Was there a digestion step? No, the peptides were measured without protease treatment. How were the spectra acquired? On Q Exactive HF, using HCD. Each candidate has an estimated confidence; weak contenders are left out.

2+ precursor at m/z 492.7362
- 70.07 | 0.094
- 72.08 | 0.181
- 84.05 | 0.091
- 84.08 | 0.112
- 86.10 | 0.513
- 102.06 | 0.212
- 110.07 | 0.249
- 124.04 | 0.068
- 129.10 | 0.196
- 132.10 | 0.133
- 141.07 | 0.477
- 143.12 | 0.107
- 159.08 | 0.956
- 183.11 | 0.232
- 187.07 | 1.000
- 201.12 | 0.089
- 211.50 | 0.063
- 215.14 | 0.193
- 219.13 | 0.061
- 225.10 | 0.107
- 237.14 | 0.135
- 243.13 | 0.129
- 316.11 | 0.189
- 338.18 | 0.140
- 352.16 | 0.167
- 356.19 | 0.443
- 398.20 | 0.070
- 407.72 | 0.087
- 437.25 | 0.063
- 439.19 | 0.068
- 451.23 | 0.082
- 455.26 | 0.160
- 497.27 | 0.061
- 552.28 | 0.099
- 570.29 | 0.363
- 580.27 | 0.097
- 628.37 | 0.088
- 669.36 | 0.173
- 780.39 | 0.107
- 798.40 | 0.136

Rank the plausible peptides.
GEEVDVHSL (0.99)

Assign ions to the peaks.
b2 = 187.07 | a2 = 159.08 | Imm-L/I = 86.10 | y3 = 356.19 | y5 = 570.29 | Imm-H = 110.07 | Imm-E = 102.06 | b3 = 316.11 | Imm-V = 72.08 | y6 = 669.36 | internal DVH = 352.16 | y4 = 455.26 | y3-18 = 338.18 | y7 = 798.40 | internal VH = 237.14 | y1 = 132.10 | internal HS = 225.10 | y7-18 = 780.39 | y5-18 = 552.28 | Imm-E-18 = 84.05 | y2-18 = 201.12 | internal VDVH = 451.23 | internal DVHS = 439.19 | y4-18 = 437.25 | y2 = 219.13

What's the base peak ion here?
Peak m/z 187.07 -> b2: the first 2 residues (GE), charge 1+.

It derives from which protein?
Nucleoredoxin (NXN, Q6DKJ4), residues 18 to 26.

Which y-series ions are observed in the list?
y1, y2, y3, y4, y5, y6 and y7.

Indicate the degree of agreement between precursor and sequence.
By calculation the m/z is 492.7353, which means an error of +1.9 ppm.